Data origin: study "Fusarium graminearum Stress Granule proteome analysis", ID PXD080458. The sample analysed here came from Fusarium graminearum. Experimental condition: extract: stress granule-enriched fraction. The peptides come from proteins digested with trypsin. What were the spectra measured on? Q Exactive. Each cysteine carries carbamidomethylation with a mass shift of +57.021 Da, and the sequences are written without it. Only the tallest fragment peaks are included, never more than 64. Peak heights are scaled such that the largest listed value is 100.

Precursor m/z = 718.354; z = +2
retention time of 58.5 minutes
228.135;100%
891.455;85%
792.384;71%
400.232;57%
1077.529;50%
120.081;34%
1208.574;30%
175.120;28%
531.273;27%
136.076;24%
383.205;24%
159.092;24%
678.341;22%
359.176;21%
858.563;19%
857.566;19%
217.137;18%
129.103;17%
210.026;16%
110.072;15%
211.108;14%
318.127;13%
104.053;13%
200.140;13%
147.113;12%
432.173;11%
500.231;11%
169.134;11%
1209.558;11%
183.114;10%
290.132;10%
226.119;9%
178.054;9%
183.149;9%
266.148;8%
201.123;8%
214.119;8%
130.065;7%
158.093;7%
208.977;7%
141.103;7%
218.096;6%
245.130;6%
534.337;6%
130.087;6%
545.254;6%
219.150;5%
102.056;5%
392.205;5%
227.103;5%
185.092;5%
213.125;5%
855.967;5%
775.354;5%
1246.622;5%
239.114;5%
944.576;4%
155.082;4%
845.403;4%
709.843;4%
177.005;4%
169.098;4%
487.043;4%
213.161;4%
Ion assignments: y1 at 175.12 | y3 at 400.23 | y4 at 531.27 | y5 at 678.34 | y6 at 792.38 | y7 at 891.46 | y8 at 1077.53 | y9 at 1208.57 | b2 at 228.14 | b3 at 359.18 | b4 at 545.25 | y1-17 at 158.09 | y3-17 at 383.21 | y6-17 at 775.35 | b2-17 at 211.11 | a2 at 200.14 | precursor-17^2 at 709.84 | int. VN at 214.12 | int. PQ at 226.12 | int. MW-28 at 290.13 | int. MW at 318.13 | int. NMW at 432.17 | imm. M at 104.05 | imm. F at 120.08 | imm. W at 159.09
Peptide call: LNMWVNFMPQR, probability 99%
Theoretical neutral mass: 1434.6900 Da
Intensity explained: 67%
Backbone bonds with an ion: 8 of 10
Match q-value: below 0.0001
From protein: Transposase Tc1-like domain-containing protein (FUG_LOCUS18651, A0A2H3H1X8)
Protein's organism: Gibberella zeae
Precursor neutral mass: 1434.693 Da